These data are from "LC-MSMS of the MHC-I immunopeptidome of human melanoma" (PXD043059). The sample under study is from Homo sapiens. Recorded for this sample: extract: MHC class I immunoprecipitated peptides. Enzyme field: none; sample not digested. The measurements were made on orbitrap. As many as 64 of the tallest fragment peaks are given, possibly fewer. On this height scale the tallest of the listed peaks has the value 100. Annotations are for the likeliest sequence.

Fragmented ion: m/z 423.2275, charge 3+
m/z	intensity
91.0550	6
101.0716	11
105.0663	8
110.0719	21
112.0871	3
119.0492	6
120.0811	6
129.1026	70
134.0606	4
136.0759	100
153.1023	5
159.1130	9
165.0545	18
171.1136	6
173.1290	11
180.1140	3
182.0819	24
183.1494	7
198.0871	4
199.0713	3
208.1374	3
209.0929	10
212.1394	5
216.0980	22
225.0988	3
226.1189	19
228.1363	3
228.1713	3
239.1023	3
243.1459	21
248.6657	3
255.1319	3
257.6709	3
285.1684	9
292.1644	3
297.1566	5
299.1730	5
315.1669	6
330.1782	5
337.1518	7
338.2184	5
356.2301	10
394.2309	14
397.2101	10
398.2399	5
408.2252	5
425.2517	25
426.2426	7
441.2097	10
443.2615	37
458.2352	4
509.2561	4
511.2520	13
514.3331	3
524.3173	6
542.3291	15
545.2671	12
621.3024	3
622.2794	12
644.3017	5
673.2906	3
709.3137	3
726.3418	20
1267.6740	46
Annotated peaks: y1 at 182.08, y3 at 397.21, y4 at 511.25, y6 at 726.34, b2 at 228.17, b3 at 356.23, b4 at 443.26, b5 at 542.33, y5-H2O at 621.30, y5-NH3 at 622.28, y6-NH3 at 709.31, b3-H2O at 338.22, b4-H2O at 425.25, b5-H2O at 524.32, a5 at 514.33, prec at 1267.67, int(VQS-H2O) at 297.16, int(VQS) at 315.17, int(NKS) at 330.18, int(SQNK) at 458.24, Imm-Q at 101.07, Imm-Y at 136.08
Candidate: KVQSVSQNKSY (prob. 99%)
Modifications: none
Mass error: +3.0 ppm
Explained intensity: 49%
Bond coverage: 7 of 10
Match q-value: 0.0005
Protein: U3 small nucleolar RNA-associated protein NOL7 (NOL7, Q9UMY1)
Location: 162-172
Taxon: Homo sapiens